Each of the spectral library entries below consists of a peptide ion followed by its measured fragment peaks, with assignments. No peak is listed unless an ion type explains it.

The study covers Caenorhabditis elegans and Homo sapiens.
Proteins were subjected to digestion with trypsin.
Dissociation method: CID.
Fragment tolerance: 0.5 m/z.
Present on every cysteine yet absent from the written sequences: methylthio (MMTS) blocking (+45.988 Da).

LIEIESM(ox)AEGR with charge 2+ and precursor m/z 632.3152
[
(199.1,29) "a2+"
(227.2,48) "b2+"
(232.0,29) "y2+"
(356.1,66) "b3+"
(432.1,43) "y4+"
(469.3,34) "b4+"
(598.4,38) "b5+"
(666.2,100) "y6+"
(795.2,68) "y7+"
(796.1,36) "y7+ isotope"
(908.4,56) "y8+"
(909.5,25) "y8+ isotope"
(1037.3,82) "y9+"
(1038.4,26) "y9+ isotope"
]
Certainty: 99%

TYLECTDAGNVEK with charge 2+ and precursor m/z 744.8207
[
(237.1,45) "a2+"
(265.1,43) "b2+"
(378.1,19) "b3+"
(507.2,45) "b4+"
(508.0,9) "b4+ isotope"
(546.2,47) "y5+"
(600.3,16) "y6-NH3+"
(612.8,68) "y11++"
(617.1,28) "y6+"
(732.1,32) "y7+"
(735.8,100) "precursor-H2O++"
(833.2,23) "y8+"
(943.3,19) "b8+"
(982.2,75) "y9+ or b9-H2O+"
(1111.4,62) "y10+"
(1112.4,27) "y10+ isotope"
(1224.4,36) "y11+"
]
Certainty: 99%

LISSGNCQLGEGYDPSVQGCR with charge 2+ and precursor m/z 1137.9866
[
(509.0,34) "y4+"
(510.1,8) "y4+ isotope"
(792.3,100) "y7+"
(793.3,19) "y7+ isotope"
(907.3,27) "y8+"
(908.3,19) "y8+ isotope"
(945.4,13) "b9-NH3+"
(962.4,8) "b9+"
(981.3,12) "y18++"
(1024.9,33) "y19++"
(1127.2,35) "y10+"
(1128.1,18) "y10+ isotope"
(1238.4,7) "y11-H2O+"
(1256.4,21) "y11+"
(1313.4,32) "y12+"
(1314.4,15) "y12+ isotope"
(1426.6,16) "y13+"
(1483.5,27) "b14+"
(1484.4,7) "b14+ isotope"
(1554.5,10) "y14+"
]
Certainty: 99%

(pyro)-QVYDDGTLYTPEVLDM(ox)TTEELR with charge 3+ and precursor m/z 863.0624
[
(417.2,16) "y3+"
(546.3,18) "y4+"
(604.1,13) "b5+"
(612.0,18) "y10++"
(647.2,12) "y5+"
(725.2,100) "y12++"
(762.1,18) "b7+"
(763.3,10) "b7+ isotope"
(775.3,81) "y13++"
(913.3,48) "y15++"
(993.0,57) "y17++"
(1050.1,21) "y18++"
(1107.8,29) "y19++"
]
Certainty: 99%